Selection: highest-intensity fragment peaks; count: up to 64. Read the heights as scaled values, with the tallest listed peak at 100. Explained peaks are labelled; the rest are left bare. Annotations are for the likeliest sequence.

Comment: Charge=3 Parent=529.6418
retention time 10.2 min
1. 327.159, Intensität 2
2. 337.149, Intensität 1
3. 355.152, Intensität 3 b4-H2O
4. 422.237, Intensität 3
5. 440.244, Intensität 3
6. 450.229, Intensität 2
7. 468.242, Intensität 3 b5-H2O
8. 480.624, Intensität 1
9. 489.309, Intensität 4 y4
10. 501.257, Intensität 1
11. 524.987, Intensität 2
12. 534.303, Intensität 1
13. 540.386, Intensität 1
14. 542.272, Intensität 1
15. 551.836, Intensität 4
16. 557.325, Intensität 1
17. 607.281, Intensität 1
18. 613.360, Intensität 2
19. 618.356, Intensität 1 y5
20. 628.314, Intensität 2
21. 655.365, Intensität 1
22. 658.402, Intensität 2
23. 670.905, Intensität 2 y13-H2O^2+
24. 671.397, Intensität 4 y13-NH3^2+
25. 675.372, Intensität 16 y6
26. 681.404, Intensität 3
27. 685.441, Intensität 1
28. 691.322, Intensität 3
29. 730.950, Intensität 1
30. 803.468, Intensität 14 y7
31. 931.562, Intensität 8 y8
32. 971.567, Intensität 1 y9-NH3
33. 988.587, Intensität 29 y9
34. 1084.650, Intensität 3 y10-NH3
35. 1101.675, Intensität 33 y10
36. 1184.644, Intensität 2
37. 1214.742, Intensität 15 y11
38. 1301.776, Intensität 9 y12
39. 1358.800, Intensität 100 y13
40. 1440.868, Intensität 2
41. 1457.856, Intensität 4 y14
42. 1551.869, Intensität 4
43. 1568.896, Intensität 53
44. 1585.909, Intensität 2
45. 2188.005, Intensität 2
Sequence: EVGSIIGKKGESVKR
Posterior probability: 99%
Runners-up: none
Molecular formula: C68H123N21O22
Calculated monoisotopic mass: 1585.9152 Da
Error: -7.3 ppm
Bond coverage: 11 of 14
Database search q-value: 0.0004
Taxon: Homo sapiens
Measured neutral mass: 1585.904 Da

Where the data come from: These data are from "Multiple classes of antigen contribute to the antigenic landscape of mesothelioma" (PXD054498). The specimen is from Homo sapiens. Conditions of this sample: material: pleural effusion cells; clinical group: epithelioid malignant pleural mesothelioma; extract: HLA class I peptides (W6/32 immunoprecipitation). The samples were not digested with a protease. Spectra from Bruker Daltonics timsTOF series.